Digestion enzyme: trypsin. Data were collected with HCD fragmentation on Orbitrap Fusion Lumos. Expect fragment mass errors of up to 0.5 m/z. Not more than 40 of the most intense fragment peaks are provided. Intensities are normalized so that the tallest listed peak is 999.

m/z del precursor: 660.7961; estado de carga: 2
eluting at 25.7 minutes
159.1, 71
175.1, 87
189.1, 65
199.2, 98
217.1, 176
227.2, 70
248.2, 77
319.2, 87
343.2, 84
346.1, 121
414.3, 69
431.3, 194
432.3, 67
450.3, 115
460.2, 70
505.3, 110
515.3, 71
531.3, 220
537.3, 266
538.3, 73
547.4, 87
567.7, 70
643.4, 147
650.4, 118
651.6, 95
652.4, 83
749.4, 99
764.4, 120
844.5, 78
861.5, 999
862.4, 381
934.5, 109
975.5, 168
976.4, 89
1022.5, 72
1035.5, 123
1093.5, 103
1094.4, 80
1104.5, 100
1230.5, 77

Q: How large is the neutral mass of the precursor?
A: 1319.578 Da [(m/z − 1.00728) × 2].

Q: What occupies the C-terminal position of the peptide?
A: R, that is, arginine.

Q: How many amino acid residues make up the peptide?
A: It has 12 residues.

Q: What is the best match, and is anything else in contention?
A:
- TDENPNLSSGMR 0.99

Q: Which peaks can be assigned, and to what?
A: y1 (175.1), a2 (189.1), b2-H2O (199.2), b2 (217.1), b3 (346.1), y8 2+ (431.3), y4 (450.3), b4 (460.2), y5 (537.3), y5 isotope (538.3), y6 (650.4), y7 (764.4), y8-NH3 (844.5), y8 (861.5), y8 isotope (862.4), y9 (975.5), y9 isotope (976.4), y10 (1104.5)

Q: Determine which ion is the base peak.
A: m/z 861.5 is identified as y8, representing the last 8 residues (PNLSSGMR), charge 1+.

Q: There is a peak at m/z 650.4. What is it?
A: You are looking at y6 at m/z 650.4, which corresponds to the last 6 residues (LSSGMR), charge 1+.

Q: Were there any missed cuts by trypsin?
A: No site was missed.